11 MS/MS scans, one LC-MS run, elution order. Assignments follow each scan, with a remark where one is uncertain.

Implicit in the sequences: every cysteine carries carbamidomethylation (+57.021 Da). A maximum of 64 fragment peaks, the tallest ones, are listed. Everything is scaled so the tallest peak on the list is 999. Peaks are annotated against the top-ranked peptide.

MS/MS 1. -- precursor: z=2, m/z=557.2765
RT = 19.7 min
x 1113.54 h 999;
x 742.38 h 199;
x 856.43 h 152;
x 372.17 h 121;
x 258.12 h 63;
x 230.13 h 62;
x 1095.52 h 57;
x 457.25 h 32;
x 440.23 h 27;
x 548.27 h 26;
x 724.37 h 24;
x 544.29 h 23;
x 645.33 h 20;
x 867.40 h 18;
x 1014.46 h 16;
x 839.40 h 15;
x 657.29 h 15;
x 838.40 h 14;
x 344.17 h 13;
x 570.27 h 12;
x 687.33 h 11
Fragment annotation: none
Shortlist: not identified
Measured neutral mass: 1112.538 Da

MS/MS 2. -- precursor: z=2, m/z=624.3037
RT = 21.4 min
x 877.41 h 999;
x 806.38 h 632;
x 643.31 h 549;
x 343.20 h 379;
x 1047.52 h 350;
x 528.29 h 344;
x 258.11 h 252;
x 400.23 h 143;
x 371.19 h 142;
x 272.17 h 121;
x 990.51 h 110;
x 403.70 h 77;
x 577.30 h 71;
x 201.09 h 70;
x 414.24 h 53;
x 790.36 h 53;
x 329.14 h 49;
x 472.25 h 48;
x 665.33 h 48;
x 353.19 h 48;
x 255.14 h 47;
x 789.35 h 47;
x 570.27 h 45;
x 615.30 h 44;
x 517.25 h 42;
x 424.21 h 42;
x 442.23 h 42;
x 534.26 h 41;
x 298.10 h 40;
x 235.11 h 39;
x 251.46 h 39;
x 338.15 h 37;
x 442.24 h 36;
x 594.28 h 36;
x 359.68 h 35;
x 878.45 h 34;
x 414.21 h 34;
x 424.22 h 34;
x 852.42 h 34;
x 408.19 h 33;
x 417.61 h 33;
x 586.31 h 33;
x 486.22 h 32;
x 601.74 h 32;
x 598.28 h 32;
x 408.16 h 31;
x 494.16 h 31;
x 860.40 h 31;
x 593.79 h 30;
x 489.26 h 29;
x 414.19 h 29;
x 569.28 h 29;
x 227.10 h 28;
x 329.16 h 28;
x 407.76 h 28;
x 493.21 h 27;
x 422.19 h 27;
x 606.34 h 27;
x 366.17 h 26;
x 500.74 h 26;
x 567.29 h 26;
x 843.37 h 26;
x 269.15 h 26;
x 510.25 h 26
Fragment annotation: 272.17 [y2] | 400.23 [y3] | 528.29 [y4] | 643.31 [y5] | 806.38 [y6] | 403.70 [y6(2+)] | 877.41 [y7] | 990.51 [y8] | 1047.52 [y9] | 201.09 [b2] | 258.11 [b3] | 371.19 [b4] | 442.23 [b5] | 255.14 [y2-NH3] | 789.35 [y6-NH3] | 860.40 [y7-NH3] | 353.19 [b4-H2O] | 424.22 [b5-H2O] | 343.20 [a4] | 615.30 [parent-H2O(2+)] | 235.11 [int. AY]
Shortlist:
1. AEGLAYDQQPR | 0.99
Chemical formula: C53H82N16O19
Explained intensity: 75%
Measured neutral mass: 1246.593 Da

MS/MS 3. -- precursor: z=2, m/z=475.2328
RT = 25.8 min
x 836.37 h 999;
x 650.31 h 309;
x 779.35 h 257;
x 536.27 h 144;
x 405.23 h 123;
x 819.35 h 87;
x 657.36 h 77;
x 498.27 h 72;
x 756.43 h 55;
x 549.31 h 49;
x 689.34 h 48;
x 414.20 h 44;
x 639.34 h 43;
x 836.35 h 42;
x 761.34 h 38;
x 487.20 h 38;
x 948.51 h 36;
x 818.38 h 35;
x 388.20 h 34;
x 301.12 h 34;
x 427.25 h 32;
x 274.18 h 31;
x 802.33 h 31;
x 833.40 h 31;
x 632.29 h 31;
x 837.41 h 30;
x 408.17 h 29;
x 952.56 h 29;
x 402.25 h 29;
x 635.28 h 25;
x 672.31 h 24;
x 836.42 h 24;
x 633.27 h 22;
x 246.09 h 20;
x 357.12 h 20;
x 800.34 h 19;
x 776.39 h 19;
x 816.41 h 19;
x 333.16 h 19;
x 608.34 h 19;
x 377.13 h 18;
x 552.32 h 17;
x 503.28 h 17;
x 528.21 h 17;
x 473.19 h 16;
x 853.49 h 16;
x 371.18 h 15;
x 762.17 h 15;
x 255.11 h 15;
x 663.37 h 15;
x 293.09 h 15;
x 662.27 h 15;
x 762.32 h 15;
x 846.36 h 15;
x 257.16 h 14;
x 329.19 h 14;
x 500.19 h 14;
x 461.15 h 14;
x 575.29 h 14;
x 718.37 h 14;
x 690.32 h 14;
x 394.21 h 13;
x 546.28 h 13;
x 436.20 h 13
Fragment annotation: 405.23 [y3] | 536.27 [y4] | 650.31 [y5] | 779.35 [y6] | 836.37 [y7] | 414.20 [b4] | 257.16 [y2-NH3] | 388.20 [y3-NH3] | 761.34 [y6-H2O] | 762.32 [y6-NH3] | 819.35 [y7-NH3] | 246.09 [int. NM] | 301.12 [int. GEN]
Shortlist:
1. IGENMMVR | 0.99
Chemical formula: C38H68N12O12S2
Explained intensity: 62%
Measured neutral mass: 948.451 Da

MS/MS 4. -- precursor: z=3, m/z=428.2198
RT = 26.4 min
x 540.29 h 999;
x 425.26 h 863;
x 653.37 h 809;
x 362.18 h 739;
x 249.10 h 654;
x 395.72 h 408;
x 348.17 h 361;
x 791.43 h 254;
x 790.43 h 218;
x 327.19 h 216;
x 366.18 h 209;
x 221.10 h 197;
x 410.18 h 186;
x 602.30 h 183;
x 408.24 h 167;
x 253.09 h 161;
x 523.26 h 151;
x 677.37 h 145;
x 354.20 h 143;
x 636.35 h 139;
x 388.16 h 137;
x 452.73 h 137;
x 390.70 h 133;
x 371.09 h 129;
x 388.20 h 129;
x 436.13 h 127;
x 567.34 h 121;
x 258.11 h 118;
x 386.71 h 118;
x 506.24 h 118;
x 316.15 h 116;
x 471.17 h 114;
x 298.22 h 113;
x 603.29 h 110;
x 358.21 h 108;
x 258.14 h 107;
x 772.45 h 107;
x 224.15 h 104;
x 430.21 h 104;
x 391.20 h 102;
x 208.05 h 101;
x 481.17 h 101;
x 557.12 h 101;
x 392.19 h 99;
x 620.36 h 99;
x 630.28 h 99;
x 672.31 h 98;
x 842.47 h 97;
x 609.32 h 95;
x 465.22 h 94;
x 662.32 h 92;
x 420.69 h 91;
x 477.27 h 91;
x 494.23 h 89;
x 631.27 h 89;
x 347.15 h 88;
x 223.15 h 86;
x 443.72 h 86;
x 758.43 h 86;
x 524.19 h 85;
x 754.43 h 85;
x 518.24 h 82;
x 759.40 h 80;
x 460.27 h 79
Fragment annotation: 425.26 [y3] | 540.29 [y4] | 653.37 [y5] | 327.19 [y5(2+)] | 790.43 [y6] | 395.72 [y6(2+)] | 249.10 [b2] | 362.18 [b3] | 630.28 [b5] | 408.24 [y3-NH3] | 523.26 [y4-NH3] | 636.35 [y5-NH3] | 386.71 [y6-H2O(2+)] | 452.73 [y7-NH3(2+)] | 420.69 [b7-H2O(2+)] | 221.10 [a2] | 253.09 [int. DH]
Shortlist:
1. [-18.0106]-EHLMHLDHLR | 0.70
2. something else | 0.30
Measured neutral mass: 1281.638 Da

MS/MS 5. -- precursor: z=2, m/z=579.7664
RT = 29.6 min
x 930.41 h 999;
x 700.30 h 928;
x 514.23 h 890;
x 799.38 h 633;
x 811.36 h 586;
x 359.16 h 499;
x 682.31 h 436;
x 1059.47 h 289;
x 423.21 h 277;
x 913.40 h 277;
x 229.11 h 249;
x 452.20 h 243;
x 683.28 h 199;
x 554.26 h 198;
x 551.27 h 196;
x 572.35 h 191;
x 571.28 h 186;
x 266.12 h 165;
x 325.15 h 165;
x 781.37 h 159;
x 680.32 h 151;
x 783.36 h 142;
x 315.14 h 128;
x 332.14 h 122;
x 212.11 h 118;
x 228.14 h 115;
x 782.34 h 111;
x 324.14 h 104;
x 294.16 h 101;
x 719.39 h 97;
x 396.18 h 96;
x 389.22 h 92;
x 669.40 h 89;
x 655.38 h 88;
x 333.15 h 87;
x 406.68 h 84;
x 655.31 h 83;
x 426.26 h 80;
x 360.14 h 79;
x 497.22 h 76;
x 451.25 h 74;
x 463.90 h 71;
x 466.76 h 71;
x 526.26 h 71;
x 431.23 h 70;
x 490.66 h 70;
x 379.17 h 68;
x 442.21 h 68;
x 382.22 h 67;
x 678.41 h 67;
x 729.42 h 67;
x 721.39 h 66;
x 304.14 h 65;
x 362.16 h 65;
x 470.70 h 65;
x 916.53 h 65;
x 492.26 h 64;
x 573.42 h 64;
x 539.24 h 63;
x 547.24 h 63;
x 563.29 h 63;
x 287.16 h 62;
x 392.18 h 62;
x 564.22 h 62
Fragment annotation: 514.23 [y4] | 700.30 [y5] | 799.38 [y6] | 930.41 [y7] | 1059.47 [y8] | 229.11 [b2] | 359.16 [y3-H2O] | 360.14 [y3-NH3] | 682.31 [y5-H2O] | 683.28 [y5-NH3] | 781.37 [y6-H2O] | 782.34 [y6-NH3] | 913.40 [y7-NH3] | 266.12 [int. HQ] | 324.14 [int. WH] | 423.21 [int. VWH] | 452.20 [int. WHQ] | 551.27 [int. VWHQ] | 554.26 [int. MVWH]
Shortlist:
1. VEMVWHQET | 0.99
Chemical formula: C51H75N13O16S
Explained intensity: 61%
Measured neutral mass: 1157.518 Da

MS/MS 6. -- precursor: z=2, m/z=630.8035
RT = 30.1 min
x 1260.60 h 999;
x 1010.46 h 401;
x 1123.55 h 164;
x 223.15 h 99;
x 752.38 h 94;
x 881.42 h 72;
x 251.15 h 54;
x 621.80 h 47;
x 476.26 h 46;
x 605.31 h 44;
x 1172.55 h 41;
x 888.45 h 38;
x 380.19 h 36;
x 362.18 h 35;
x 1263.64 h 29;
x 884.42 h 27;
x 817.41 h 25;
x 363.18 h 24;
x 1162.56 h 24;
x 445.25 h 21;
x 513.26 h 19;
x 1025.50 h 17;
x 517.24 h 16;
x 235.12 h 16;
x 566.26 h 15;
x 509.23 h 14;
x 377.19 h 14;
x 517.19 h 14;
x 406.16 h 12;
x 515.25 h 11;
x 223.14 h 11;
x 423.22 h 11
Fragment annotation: 476.26 [y4] | 605.31 [y5] | 752.38 [y6] | 881.42 [y7] | 1010.46 [y8] | 1123.55 [y9] | 251.15 [b2] | 380.19 [b3] | 509.23 [b4] | 884.42 [b7] | 223.15 [a2] | 621.80 [parent-H2O(2+)] | 1260.60 [parent] | 406.16 [int. EEF]
Shortlist:
1. HIEEFEVMAR | 0.99
Chemical formula: C55H85N15O17S
Explained intensity: 85%
Measured neutral mass: 1259.592 Da

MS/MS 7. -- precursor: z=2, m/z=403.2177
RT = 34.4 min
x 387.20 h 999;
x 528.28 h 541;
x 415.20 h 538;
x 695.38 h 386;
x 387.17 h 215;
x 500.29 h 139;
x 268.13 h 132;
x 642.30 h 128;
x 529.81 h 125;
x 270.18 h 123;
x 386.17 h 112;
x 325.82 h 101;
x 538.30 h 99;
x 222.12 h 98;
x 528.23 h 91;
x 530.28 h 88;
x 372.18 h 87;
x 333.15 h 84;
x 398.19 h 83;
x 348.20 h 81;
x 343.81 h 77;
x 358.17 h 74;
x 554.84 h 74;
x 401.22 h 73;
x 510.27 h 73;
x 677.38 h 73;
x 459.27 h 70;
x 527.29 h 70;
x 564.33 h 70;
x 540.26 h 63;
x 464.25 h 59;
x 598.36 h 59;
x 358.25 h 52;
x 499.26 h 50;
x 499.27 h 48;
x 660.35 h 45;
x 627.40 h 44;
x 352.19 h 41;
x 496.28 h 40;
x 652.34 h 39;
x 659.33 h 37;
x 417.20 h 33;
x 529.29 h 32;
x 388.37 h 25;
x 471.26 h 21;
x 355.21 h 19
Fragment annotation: 538.30 [y4] | 268.13 [b3] | 415.20 [b4] | 528.28 [b5] | 659.33 [b6] | 510.27 [b5-H2O] | 387.20 [a4] | 500.29 [a5]
Shortlist:
1. GVE[-18.0106]FLMK | 0.75
2. something else | 0.25
Measured neutral mass: 804.421 Da

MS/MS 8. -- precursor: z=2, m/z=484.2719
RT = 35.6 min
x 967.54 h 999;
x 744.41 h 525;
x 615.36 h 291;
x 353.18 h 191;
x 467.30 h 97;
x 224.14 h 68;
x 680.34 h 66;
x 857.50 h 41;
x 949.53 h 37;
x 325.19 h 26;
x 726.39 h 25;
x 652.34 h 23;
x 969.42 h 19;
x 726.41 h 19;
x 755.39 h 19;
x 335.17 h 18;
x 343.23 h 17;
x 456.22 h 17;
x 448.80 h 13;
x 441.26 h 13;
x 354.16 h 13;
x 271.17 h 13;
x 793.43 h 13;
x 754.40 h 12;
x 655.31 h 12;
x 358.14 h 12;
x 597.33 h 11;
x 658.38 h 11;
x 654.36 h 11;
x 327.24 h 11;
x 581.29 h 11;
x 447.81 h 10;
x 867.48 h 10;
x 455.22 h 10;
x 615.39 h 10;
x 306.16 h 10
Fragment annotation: none
Shortlist: unidentified
Measured neutral mass: 966.529 Da

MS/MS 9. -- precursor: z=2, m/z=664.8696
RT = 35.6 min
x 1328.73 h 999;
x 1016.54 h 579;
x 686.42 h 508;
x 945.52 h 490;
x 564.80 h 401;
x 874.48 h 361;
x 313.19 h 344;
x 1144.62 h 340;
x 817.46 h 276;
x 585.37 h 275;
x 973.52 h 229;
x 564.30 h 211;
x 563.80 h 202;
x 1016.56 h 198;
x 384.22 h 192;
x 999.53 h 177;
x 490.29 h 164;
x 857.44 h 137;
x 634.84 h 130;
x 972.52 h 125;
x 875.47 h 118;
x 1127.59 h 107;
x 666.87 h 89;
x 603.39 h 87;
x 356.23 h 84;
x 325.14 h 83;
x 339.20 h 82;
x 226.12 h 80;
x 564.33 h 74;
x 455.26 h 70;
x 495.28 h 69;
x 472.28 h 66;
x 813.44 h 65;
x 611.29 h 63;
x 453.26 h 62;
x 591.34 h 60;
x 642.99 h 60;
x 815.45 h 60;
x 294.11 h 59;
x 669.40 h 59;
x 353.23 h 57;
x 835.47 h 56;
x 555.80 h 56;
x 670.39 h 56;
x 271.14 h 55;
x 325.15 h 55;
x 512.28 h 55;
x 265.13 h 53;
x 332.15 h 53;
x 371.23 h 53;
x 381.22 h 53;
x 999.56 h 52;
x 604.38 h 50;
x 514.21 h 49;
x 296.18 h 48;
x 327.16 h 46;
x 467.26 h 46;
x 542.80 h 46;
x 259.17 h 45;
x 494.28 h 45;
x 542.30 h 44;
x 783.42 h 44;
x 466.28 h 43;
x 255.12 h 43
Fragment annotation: none
Shortlist: none found
Measured neutral mass: 1327.725 Da

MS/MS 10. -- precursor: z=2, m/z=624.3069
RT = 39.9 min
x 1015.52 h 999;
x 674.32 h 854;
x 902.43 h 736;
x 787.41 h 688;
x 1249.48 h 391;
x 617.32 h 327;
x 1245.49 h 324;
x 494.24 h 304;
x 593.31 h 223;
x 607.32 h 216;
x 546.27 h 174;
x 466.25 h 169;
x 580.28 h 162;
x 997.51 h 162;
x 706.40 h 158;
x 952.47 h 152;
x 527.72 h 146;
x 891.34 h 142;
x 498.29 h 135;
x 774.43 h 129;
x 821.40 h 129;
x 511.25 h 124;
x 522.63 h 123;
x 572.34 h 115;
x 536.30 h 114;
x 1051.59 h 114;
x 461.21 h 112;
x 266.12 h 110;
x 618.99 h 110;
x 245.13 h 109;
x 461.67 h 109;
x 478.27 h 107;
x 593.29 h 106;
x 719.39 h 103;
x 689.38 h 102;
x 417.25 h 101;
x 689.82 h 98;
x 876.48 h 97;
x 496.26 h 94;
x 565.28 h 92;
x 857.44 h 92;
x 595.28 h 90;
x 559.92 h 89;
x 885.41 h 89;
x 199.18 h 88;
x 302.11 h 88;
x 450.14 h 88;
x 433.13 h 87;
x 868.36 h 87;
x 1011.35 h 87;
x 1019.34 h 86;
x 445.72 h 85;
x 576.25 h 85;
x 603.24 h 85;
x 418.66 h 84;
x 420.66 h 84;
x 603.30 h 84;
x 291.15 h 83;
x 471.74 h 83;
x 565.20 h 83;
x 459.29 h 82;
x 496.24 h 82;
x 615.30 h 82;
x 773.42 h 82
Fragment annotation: 546.27 [y5] | 674.32 [y7] | 787.41 [y8] | 902.43 [y9] | 1015.52 [y10] | 461.21 [b4] | 997.51 [y10-H2O] | 821.40 [b8-H2O] | 615.30 [parent-H2O(2+)]
Shortlist:
1. TMLDIGAHVGSF | 0.90
Chemical formula: C55H86N14O17S
Explained intensity: 36%
Measured neutral mass: 1246.599 Da

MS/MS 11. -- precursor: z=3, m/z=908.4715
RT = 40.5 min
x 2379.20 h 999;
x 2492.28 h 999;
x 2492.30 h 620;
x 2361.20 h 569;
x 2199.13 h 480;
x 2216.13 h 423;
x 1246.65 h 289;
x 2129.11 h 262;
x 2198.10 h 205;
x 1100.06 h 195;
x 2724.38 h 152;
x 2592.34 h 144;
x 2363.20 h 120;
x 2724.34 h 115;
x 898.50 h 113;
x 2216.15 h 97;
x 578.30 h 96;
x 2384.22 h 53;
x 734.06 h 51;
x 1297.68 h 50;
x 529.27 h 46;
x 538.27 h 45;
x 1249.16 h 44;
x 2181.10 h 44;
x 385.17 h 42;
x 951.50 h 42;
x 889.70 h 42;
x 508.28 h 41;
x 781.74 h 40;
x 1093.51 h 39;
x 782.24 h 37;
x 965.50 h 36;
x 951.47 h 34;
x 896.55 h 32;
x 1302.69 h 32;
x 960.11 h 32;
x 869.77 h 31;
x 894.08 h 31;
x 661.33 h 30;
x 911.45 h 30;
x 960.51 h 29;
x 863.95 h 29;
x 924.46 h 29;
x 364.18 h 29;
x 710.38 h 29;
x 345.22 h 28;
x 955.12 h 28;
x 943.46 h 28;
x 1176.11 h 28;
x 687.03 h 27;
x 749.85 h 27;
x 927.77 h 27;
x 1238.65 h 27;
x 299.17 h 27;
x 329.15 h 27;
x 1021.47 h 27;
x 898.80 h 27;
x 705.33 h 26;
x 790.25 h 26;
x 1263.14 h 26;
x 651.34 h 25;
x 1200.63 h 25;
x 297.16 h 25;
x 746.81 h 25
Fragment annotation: none
Shortlist: no peptide assigned
Measured neutral mass: 2722.393 Da

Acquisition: The biological source of the sample is Caulobacter vibrioides NA1000. Conditions of this sample: strain: NA1000; material: whole cells. The proteins were cleaved with trypsin. Mass spectrometer used: timsTOF Pro.